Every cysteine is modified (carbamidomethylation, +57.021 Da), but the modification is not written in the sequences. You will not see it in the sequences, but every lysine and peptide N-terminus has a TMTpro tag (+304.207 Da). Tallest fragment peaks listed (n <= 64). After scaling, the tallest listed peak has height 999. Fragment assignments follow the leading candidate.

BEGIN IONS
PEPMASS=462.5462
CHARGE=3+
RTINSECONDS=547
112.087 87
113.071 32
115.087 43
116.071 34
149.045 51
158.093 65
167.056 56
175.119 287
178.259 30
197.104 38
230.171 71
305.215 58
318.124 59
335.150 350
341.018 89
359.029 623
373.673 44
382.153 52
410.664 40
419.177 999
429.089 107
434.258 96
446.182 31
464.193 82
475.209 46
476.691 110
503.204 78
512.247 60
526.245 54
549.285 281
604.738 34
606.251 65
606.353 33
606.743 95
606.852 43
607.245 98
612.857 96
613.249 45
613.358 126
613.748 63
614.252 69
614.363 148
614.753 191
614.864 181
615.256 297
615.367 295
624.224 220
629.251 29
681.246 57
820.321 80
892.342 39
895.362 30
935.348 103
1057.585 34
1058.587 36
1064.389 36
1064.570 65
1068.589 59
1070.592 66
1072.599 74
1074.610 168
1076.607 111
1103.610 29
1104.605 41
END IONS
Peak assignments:
175.12,y1
335.15,y2
464.19,y3
624.22,y4
419.18,y6(2+)
476.69,y7(2+)
434.26,b1
549.29,b2
526.25,b6(2+)
158.09,y1-17
318.12,y2-17
446.18,y3-18
382.15,y5-17(2+)
820.32,y6-17
410.66,y6-17(2+)
935.35,y7-17
503.20,internal GRCE
112.09,immonium R-17
305.22,cleaved tag
Assignment: EDGRCECR (confidence 99%)
Elemental formula: C46[13C]7H89N17[15N]2O20S2 | Theoretical neutral mass: 1384.6148 Da | Protein: Laminin subunit gamma-1 (Lamc1, F8VQJ3) | Measured neutral mass: 1384.617 Da

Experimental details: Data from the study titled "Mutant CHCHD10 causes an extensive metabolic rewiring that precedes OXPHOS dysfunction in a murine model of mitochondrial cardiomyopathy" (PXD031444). The analysed material came from Mus musculus. Cleaved with trypsin. Instrument and fragmentation method: Orbitrap Fusion Lumos, HCD.